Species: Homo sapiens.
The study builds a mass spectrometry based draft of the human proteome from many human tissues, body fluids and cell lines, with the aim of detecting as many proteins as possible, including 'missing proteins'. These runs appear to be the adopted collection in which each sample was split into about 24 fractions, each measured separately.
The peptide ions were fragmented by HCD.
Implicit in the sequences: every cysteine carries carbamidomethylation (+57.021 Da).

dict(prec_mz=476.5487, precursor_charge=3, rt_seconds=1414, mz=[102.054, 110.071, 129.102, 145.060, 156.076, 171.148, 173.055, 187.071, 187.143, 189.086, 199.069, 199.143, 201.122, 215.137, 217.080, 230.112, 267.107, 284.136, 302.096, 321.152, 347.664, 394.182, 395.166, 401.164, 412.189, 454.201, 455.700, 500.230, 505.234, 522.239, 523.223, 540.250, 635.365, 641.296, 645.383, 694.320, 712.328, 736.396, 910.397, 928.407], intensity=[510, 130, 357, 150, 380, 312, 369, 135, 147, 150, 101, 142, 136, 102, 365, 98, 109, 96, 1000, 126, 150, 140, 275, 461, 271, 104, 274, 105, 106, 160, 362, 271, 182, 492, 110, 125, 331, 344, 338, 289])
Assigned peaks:
156.076 y1 +H
284.136 y2 +Q
412.189 y3 +Q
540.250 y4 +Q
641.296 y5 +T
321.152 y5(2+)
712.328 y6 +A
928.407 y8 +SE
173.055 b2 +DG
302.096 b3 +E
401.164 b4 +V
500.230 b5 +V
267.107 y2-NH3
394.182 y3-H2O
395.166 y3-NH3
522.239 y4-H2O
523.223 y4-NH3
694.320 y6-H2O
347.664 y6-H2O(2+)
910.397 y8-H2O
455.700 y8-H2O(2+)
505.234 y9-H2O(2+)
145.060 a2
171.148 int(VV-CO)
187.071 int(GE)
189.086 int(SE-CO)
199.069 int(SE-H2O)
199.143 int(VV)
217.080 int(SE)
230.112 int(TQ)
102.054 imm. E
110.071 imm. H
Ranked matches: {"DGEVVSEATQQQH": "fairly confident, 90%"}
Mods: none | Molecular formula: C57H90N18O25 | Theoretical neutral mass: 1426.6325 Da | Mass error: -5.7 ppm | Matched intensity: 85% | Cleavages seen: 10 of 12 | Protein: Desmin (DES, P17661) | Location: 455-467 | Taxon: Homo sapiens | Observed mass: 1426.624 Da